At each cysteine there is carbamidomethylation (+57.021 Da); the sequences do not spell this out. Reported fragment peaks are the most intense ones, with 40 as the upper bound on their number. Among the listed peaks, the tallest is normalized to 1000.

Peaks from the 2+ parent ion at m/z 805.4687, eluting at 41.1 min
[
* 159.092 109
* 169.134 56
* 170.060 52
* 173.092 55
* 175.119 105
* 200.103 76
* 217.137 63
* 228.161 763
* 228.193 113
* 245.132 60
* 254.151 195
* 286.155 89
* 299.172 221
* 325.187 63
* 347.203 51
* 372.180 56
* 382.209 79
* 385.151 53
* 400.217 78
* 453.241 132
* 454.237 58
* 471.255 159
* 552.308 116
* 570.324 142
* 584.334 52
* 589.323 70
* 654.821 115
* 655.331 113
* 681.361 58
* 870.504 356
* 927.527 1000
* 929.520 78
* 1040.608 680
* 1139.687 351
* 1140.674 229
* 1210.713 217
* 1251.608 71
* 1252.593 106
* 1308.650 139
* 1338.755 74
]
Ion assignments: 173.092 = b2+, 175.119 = y1+, 200.103 = internal-QA, 254.151 = b3-H2O+, 299.172 = internal-VQA, 347.203 = y3+, 382.209 = b4-H2O+, 400.217 = b4+, 453.241 = b5-H2O+, 471.255 = b5+, 552.308 = b6-H2O+, 570.324 = b6+, 870.504 = y8+, 927.527 = y9+, 1040.608 = y10+, 1210.713 = y12+
Suggested sequence: ATVQAVLGPLALETAR
Confidence in the match: 99%
Modified residues: none
Explained intensity: 55%
Bond coverage: 8 of 15
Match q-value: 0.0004

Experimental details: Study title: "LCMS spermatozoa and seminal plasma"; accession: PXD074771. Taxonomy: Equus caballus. Paired proteomic comparison of seminal plasma and spermatozoa fractions obtained from the same ejaculates of adult stallions. The aim is to compare abundance-based functional specialization between the two semen compartments. Recorded for this sample: material: spermatozoa (semen pellet). Protein digestion was performed with trypsin. Spectra were recorded on Q Exactive HF using HCD fragmentation.